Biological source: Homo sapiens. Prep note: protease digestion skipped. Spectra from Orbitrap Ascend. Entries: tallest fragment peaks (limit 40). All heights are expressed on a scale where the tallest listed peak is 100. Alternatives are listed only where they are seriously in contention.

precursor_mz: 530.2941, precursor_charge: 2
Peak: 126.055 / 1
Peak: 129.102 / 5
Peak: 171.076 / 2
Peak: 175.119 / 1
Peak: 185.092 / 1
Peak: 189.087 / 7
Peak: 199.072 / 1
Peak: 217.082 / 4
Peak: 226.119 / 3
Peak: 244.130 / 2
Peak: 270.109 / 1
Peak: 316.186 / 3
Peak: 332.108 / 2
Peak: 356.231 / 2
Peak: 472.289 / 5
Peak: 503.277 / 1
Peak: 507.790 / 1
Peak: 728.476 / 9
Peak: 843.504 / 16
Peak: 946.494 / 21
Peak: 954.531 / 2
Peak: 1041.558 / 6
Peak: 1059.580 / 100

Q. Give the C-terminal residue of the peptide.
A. The residue is leucine or isoleucine (L/I).

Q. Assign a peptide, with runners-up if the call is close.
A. SEDKKRPSL 99%

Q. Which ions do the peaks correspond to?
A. 1059.580 is parent+, 843.504 is y7+, 728.476 is y6+, 189.087 is a2+, 472.289 is y4+, 217.082 is b2+, 316.186 is y3+, 954.531 is y8-H2O+, 332.108 is b3+, 356.231 is y6-NH3++, 199.072 is b2-H2O+

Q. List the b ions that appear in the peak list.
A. b2 and b3.

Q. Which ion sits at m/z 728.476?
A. m/z 728.476 is labelled y6+, which refers to the last 6 residues (KKRPSL), charge 1+.